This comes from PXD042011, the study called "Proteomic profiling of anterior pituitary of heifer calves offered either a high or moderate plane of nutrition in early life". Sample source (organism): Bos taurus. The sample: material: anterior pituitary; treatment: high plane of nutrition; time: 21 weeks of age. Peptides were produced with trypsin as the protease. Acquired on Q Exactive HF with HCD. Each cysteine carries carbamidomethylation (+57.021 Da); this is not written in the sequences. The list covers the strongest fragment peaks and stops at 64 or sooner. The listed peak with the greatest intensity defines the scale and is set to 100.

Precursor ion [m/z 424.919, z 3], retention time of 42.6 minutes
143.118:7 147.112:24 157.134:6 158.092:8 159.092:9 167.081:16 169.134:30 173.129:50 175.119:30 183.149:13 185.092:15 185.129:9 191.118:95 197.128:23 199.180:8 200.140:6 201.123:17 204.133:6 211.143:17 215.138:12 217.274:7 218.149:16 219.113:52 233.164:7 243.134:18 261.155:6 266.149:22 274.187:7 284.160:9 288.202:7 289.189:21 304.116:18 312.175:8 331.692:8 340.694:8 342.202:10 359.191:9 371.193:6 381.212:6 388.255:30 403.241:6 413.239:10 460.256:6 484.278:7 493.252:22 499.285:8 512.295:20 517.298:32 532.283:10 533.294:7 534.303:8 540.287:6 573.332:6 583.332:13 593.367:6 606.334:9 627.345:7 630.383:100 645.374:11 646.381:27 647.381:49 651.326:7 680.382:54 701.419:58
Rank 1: LPVPSVPATVHR, 0.99
Mods: none
Calculated mass: 1271.7350 Da
Bond coverage: 6 of 11
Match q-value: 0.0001
Assigned peaks: y1+ = 175.119, y2+ = 312.175, y4+ = 512.295, y5+ = 583.332, y6+ = 680.382, y6++ = 340.694, b2+ = 211.143, b6+ = 593.367, y1-NH3+ = 158.092, y6-H2O++ = 331.692, a2+ = 183.149